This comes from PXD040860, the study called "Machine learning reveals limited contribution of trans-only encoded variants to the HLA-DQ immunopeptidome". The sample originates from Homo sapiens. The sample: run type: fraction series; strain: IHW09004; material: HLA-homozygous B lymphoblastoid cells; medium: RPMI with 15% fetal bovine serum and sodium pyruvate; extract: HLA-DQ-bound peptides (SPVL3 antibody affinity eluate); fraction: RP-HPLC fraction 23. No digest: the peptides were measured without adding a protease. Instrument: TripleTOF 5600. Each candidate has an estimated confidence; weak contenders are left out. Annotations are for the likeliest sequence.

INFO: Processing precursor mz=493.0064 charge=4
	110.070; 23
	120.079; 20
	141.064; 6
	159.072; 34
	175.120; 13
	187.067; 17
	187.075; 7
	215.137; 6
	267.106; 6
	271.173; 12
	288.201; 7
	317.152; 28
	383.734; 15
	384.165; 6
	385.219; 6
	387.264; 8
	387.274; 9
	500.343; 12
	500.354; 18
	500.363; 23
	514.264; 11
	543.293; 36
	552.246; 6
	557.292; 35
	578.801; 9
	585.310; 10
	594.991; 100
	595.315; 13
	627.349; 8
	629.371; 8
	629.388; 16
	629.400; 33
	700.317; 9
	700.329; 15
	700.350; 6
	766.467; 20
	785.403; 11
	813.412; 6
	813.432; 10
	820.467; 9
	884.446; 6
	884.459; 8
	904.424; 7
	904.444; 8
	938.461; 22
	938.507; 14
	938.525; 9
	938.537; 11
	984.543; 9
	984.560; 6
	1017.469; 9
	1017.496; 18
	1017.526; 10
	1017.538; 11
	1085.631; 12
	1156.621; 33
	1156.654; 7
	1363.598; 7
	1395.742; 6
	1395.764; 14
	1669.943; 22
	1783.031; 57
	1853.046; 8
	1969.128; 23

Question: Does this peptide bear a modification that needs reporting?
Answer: No reportable modification.

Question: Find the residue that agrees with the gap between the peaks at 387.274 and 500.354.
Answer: The residue mass of leucine or isoleucine (L/I) is 113.084, which matches the gap of 113.080.

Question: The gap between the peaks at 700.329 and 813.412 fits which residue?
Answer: Gap: 113.083 | Match: leucine or isoleucine (L/I) | Residue mass: 113.084

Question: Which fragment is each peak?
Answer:
ion	m/z
y1 +R	175.12
y2 +I	288.20
y3 +V	387.27
y4 +L	500.35
y5 +E	629.40
y6 +H	766.47
y6(2+)	383.73
y8 +GD	938.51
y9(2+) +F	543.29
y10 +A	1156.62
y14(3+)	557.29
y15(3+) +L	594.99
b2 +DA	187.08
b6	700.33
b7 +L	813.41
b8 +A	884.45
y2-NH3	271.17
int HE	267.11
int LDR	385.22
int LDRE	514.26
imm. H	110.07
imm. F	120.08
y15(3+) isotope	595.32

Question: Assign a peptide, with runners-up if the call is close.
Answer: DALDRELAFGDHELVIR (confident, 99%)